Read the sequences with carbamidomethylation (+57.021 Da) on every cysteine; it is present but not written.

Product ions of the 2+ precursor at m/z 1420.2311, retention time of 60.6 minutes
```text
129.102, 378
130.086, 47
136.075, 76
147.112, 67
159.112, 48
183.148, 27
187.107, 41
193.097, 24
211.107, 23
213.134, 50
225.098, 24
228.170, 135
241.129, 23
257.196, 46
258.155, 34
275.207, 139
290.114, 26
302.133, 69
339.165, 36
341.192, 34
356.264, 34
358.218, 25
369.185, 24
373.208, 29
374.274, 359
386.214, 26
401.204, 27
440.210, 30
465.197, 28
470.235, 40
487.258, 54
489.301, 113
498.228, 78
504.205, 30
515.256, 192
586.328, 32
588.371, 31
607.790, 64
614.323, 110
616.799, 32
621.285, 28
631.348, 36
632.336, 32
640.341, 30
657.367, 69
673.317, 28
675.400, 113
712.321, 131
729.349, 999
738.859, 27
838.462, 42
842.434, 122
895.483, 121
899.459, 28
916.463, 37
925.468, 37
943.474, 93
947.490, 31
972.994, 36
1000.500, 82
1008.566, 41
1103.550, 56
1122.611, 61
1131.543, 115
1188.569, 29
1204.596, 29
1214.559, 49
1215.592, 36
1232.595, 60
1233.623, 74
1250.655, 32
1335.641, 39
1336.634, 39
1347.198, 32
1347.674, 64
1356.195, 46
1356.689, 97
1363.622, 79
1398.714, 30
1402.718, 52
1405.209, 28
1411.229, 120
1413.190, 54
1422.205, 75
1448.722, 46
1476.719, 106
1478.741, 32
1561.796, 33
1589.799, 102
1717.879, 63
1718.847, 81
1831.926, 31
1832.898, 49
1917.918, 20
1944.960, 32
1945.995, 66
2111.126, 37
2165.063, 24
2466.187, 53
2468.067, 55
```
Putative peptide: RTGAEVDITGMTMLLQNLGYSVDVKK
Est. probability: 99%
PTMs: none
Calculated mass: 2838.4620 Da
Explained intensity: 75%
Protein's organism: Homo sapiens
Order taken from the database: R1-T2, G3-A4
Peak labels: y1-H2O at 129.102 | y1-NH3 at 130.086 | imm(Y) at 136.075 | y1 at 147.112 | internal-SV-CO at 159.112 | internal-SV at 187.107 | internal-VK at 228.170 | b2-NH3 at 241.129 | y2-H2O at 257.196 | b2 at 258.155 | y2 at 275.207 | internal-TGM at 290.114 | internal-SVD at 302.133 | y3-H2O at 356.264 | a4 at 358.218 | b4-NH3 at 369.185 | y3 at 374.274 | b4 at 386.214 | internal-SVDV at 401.204 | internal-YSVD at 465.197 | a5 at 487.258 | y4 at 489.301 | b5-NH3 at 498.228 | b5 at 515.256 | a6 at 586.328 | y5 at 588.371 | b6 at 614.323 | b13-H2O++ at 673.317 | y6 at 675.400 | b7-NH3 at 712.321 | b7 at 729.349 | b14++ at 738.859 | y7 at 838.462 | b8 at 842.434 | y8 at 895.483 | b17++ at 916.463 | b9-H2O at 925.468 | b9 at 943.474 | b18++ at 972.994 | b10 at 1000.500 | y9 at 1008.566 | a11 at 1103.550 | y10 at 1122.611 | b11 at 1131.543 | a12 at 1204.596 | b12 at 1232.595 | y11 at 1250.655 | a13 at 1335.641 | a13 13C at 1336.634 | b13 at 1363.622 | p-H2O++ at 1411.229 | a14 at 1448.722 | b14 at 1476.719 | a15 at 1561.796 | b15 at 1589.799 | b18 at 1944.960 | y19 at 2111.126 | b20 at 2165.063 | b23 at 2466.187

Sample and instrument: Sample from Homo sapiens. Digestion enzyme: trypsin. Which fragmentation method? HCD.